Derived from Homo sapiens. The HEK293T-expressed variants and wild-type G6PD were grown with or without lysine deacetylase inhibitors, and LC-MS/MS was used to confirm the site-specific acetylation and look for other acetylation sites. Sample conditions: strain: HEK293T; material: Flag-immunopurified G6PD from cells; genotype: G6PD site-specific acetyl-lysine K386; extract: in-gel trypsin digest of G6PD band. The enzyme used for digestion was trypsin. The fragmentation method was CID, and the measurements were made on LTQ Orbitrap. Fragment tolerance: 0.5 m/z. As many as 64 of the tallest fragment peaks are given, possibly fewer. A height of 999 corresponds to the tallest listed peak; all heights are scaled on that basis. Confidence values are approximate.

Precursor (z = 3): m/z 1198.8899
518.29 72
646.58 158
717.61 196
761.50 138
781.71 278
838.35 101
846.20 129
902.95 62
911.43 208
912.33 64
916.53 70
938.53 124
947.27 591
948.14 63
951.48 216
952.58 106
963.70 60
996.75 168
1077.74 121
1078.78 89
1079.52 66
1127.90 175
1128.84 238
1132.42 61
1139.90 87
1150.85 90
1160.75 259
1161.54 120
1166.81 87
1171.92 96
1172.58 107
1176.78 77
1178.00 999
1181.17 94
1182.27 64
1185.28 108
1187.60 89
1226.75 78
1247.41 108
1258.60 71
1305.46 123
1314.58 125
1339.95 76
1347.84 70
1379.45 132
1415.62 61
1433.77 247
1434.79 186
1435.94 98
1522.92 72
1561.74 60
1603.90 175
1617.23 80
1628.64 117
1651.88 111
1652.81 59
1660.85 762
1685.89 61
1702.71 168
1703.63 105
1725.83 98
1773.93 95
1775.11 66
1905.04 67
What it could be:
1) DVMQNHLLQM(+15.99)LC(+47.98)LVAMEKPASTNSDDVRDEK (confidence 0.85)
2) none of these (confidence 0.15)
PTMs: oxidation on M10 and trioxidation on C12; Protein match: Glucose-6-phosphate 1-dehydrogenase (G6PD, P11413); Position in protein: 258-288; Species: Homo sapiens
Peak assignments:
947.27	y(17) 2+
781.71	y(14) 2+
1160.75	y(30) 3+ or y(10)-H2O
1433.77	y(13)
1128.84	y(20) 2+
951.48	b(8)
911.43	y(16) 2+
717.61	y(13) 2+
1434.79	y(13) isotope
1603.90	b(13)
1127.90	y(29) 3+
1702.71	b(14)
996.75	y(18) 2+
646.58	y(5)
761.50	y(6)
1379.45	y(24) 2+
846.20	y(15) 2+
1077.74	y(9)
1185.28	y(21) 2+
952.58	b(8) isotope
1703.63	b(14) isotope
838.35	b(7)
1773.93	b(15)
1078.78	y(9) isotope
1226.75	b(10)
1339.95	b(11)
1258.60	y(22) 2+
1905.04	b(16)
1079.52	b(9)
1775.11	b(15) isotope
1685.89	b(14)-NH3
1415.62	y(13)-H2O
963.70	y(8)